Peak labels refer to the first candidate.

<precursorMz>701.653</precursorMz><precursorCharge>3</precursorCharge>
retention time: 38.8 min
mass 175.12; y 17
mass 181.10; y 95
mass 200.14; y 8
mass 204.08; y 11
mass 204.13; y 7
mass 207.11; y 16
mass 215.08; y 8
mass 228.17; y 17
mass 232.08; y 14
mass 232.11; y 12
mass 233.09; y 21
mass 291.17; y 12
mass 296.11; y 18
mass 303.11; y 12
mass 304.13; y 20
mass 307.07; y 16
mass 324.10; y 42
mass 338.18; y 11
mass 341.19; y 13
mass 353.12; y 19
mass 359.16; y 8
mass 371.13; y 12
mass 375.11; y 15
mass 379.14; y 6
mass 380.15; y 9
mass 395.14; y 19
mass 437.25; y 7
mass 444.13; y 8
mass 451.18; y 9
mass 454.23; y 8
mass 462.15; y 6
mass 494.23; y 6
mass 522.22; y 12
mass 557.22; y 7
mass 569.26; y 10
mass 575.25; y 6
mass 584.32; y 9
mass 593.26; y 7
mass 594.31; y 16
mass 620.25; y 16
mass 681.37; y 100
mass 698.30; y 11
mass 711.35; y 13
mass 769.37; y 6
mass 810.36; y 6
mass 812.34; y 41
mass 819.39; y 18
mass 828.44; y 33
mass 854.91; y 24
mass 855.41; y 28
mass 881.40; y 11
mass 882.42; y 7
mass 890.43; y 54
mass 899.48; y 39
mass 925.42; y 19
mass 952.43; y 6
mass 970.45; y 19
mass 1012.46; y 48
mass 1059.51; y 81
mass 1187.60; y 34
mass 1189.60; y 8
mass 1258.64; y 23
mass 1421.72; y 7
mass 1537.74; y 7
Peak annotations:
| m/z | ion |
|---|---|
| 175.12 | y1 +R |
| 338.18 | y2 +Y |
| 437.25 | y3 +V |
| 584.32 | y4 +F |
| 681.37 | y5 +P |
| 341.19 | y5²⁺ |
| 828.44 | y6 +F |
| 899.48 | y7 +A |
| 1059.51 | y8 +C(+57.02) |
| 1187.60 | y9 +K |
| 594.31 | y9²⁺ |
| 1258.64 | y10 +A |
| 1421.72 | y11 +Y |
| 711.35 | y11²⁺ |
| 819.39 | y13²⁺ +TD |
| 854.91 | y14²⁺ +A |
| 890.43 | y15²⁺ +A |
| 970.45 | y16²⁺ +C(+57.02) |
| 324.10 | b2 +YC(+57.02) |
| 395.14 | b3 +A |
| 296.11 | a2 |
| 200.14 | int(AK) |
| 204.08 | int(C(+57.02)A-CO) |
| 232.08 | int(C(+57.02)A) |
| 303.11 | int(C(+57.02)AA) |
| 379.14 | int(C(+57.02)AF) |
| 380.15 | int(TDY) |
| 451.18 | int(ATDY) |
| 855.41 | y14²⁺+i |
Peptide call: YC(+57.02)AATDYAKC(+57.02)AFPFVYR
Certainty: high, 99%
Alternatives: -
Calculated mass: 2101.9390 Da
Matched intensity: 56%
Bonds covered: 15 of 16
Neutral mass: 2101.937 Da
Stretches of unproven order: T5-D6

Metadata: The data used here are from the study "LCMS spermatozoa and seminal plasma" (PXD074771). Sample organism: Equus caballus. Sample details: material: seminal plasma. The digesting enzyme was trypsin. Instrument: Q Exactive HF; fragmentation: HCD.